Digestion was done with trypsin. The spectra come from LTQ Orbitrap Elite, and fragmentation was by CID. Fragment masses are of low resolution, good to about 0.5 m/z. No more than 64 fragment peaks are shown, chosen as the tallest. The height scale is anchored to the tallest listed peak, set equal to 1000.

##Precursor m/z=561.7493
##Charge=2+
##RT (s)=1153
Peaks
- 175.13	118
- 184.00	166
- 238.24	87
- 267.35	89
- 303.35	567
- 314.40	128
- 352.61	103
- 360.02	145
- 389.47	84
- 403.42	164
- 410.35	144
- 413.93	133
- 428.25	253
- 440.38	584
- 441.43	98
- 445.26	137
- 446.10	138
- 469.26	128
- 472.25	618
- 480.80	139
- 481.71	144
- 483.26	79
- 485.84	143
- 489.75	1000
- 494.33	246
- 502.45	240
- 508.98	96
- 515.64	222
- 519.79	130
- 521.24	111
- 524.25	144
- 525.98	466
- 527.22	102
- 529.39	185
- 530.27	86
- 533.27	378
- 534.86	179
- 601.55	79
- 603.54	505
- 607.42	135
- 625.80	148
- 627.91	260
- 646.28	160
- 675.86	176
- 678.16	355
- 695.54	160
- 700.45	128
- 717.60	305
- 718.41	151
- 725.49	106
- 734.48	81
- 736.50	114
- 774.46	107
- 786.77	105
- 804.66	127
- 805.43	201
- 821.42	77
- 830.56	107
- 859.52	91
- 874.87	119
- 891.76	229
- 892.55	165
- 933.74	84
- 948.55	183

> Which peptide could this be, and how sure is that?
GSSSSNYHQR 0.99

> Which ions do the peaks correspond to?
{"303.35": "y2", "440.38": "y3", "441.43": "y3 M+1", "489.75": "y8²⁺", "502.45": "b6-H2O", "533.27": "y9²⁺", "603.54": "y4", "700.45": "y5-NH3", "717.60": "y5", "718.41": "y5 M+1", "804.66": "y6", "948.55": "b9"}

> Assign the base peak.
For m/z 489.75, the assignment is y8²⁺: the last 8 residues (SSSNYHQR), charge 2+.